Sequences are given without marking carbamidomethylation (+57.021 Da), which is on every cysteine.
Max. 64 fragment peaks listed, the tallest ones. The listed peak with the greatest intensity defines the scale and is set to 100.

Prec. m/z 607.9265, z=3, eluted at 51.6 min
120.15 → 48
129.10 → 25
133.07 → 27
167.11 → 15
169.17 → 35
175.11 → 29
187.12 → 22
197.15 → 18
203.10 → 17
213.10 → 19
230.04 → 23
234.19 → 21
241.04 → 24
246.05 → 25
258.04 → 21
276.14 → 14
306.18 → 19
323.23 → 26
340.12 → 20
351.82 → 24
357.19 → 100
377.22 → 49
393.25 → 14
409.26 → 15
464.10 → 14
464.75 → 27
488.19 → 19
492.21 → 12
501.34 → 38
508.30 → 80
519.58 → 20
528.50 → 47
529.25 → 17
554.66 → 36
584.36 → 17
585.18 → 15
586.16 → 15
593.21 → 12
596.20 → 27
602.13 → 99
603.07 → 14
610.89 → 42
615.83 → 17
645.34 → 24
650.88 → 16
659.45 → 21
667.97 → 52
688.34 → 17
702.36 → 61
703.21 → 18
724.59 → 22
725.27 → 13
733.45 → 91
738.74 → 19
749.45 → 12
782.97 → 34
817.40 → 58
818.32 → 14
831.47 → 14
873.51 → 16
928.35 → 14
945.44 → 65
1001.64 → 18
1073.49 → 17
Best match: CPVMNFQQDGHMAMR
Estimated confidence: almost certain
PTMs: only the fixed ones; Mass error: -0.1 ppm; Share of listed intensity explained: 56%; Cleavages seen: 14 of 14; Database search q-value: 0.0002; Observed mass: 1820.758 Da; Order taken from the database: none
Identified fragments:
y(1) 175.11
y(2) 306.18
y(3) 377.22
y(4) 508.30
y(5) 645.34
y(5)(2+) 323.23
y(6) 702.36
y(6)(2+) 351.82
y(7) 817.40
y(7)(2+) 409.26
y(8) 945.44
y(9) 1073.49
y(10)(2+) 610.89
y(11)(2+) 667.97
y(12)(2+) 733.45
y(13)(2+) 782.97
y(14)(2+) 831.47
y(14)(3+) 554.66
b(2) 258.04
b(3) 357.19
b(4) 488.19
b(6) 749.45
b(5)-H2O 584.36
a(1) 133.07
a(2) 230.04
imm F 120.15
y(6) 13C 703.21
y(7) 13C 818.32

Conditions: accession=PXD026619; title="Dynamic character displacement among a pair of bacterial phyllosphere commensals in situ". The study's record names Rhizobium sp. Leaf68 and Sphingomonas sp. Leaf257. The digestion used trypsin. Mass spectrometer Orbitrap Fusion, fragmentation HCD. The fragment scans are low resolution (about ±0.5 m/z).